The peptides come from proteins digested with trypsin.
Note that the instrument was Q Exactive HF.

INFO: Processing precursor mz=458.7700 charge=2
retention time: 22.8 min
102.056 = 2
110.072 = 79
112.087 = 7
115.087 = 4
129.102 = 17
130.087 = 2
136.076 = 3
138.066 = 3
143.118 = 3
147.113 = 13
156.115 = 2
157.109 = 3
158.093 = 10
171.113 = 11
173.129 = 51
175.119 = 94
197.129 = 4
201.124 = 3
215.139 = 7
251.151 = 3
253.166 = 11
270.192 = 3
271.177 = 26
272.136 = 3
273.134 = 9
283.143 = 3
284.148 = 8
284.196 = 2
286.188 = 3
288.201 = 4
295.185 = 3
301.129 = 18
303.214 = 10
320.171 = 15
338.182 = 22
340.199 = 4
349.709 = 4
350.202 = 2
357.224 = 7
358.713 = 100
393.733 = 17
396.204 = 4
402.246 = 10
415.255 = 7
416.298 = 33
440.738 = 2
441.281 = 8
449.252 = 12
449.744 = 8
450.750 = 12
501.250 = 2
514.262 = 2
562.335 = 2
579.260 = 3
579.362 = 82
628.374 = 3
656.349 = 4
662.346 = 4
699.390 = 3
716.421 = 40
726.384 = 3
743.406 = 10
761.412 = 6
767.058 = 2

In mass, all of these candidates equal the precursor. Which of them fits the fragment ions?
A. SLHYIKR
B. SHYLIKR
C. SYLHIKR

Answer: A
Matched b and y ions by option: 10 for A, 5 for B and 5 for C.

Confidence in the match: 0.99
Fragment annotation:
- 110.072: Imm-H
- 112.087: Imm-R-NH3
- 136.076: Imm-Y
- 157.109: y1-H2O
- 158.093: y1-NH3
- 173.129: a2
- 175.119: y1
- 201.124: b2
- 251.151: int(LH)
- 273.134: int(HY-CO)
- 286.188: y2-NH3
- 301.129: int(HY)
- 303.214: y2
- 320.171: b3-H2O
- 338.182: b3
- 350.202: y5-NH3^2+
- 358.713: y5^2+
- 415.255: y6^2+
- 416.298: y3
- 501.250: b4
- 562.335: y4-NH3
- 579.362: y4
- 699.390: y5-NH3
- 716.421: y5